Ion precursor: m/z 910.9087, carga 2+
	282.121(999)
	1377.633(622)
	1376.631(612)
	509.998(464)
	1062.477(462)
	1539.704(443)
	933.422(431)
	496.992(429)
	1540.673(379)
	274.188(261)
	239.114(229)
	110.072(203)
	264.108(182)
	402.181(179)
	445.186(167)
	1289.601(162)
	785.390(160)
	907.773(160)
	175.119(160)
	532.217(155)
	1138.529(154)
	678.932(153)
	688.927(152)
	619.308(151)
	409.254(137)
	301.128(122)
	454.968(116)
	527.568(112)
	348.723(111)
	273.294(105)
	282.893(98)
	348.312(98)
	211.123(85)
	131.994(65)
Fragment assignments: 175.12: y1 | 274.19: y2 | 619.31: y5 | 933.42: y8 | 1062.48: y9 | 1289.60: y11 | 1376.63: y12 | 1539.70: y13 | 282.12: b2 | 445.19: b3 | 532.22: b4 | 264.11: b2-H2O | 301.13: internal HY | 110.07: immonium H | 1377.63: y12 iso1
Best hit: (+43.01)-THYSNIEANESEEVR
Estimated confidence: 99%
Mass error: +3.1 ppm
Cleavages seen: 8 of 14
Order not shown by the fragments: T1-H2, N5-I6, A8-E10, S11-E13

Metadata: Material from Homo sapiens was analysed. Method study testing whether an ultra-tolerant (±500 Da) Sequest database search can assign the many unmatched MS/MS spectra in shotgun proteomics as peptides carrying known or unknown modifications. A deep HEK293T cell proteome dataset, fractionated into 12 fractions each acquired twice, served as test data. Sample conditions: strain: HEK293T; material: cells; method: Q Exactive, data-dependent MS/MS. The proteins underwent trypsin digestion. How were the ions fragmented? By HCD.